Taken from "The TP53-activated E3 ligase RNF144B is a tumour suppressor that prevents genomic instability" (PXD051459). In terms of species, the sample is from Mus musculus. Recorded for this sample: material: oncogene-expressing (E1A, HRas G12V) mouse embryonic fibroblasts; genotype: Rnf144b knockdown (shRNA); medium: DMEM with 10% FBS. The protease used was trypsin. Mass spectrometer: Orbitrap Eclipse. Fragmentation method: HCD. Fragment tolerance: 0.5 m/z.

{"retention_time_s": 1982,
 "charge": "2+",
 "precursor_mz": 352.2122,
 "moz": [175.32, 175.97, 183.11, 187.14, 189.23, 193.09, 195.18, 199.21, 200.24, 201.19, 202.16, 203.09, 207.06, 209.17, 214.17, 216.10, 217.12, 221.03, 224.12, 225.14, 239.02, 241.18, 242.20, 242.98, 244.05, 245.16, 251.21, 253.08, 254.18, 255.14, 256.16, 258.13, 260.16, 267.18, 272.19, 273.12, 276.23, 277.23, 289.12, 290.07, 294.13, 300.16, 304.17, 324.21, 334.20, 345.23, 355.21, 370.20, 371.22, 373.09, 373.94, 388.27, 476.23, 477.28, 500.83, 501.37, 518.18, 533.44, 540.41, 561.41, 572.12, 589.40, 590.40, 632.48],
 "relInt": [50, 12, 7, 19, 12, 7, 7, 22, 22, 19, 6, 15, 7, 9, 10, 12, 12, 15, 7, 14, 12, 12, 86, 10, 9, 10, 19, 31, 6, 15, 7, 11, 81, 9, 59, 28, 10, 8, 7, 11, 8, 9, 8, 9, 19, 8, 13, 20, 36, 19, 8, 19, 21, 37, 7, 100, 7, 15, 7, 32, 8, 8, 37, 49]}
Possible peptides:
1. MAGIAIK: 80%
What each peak is: 203.09 b2, 242.20 y2-H2O, 251.21 y5^2+, 260.16 y2, 355.21 b4-H2O, 373.09 b4, 501.37 y5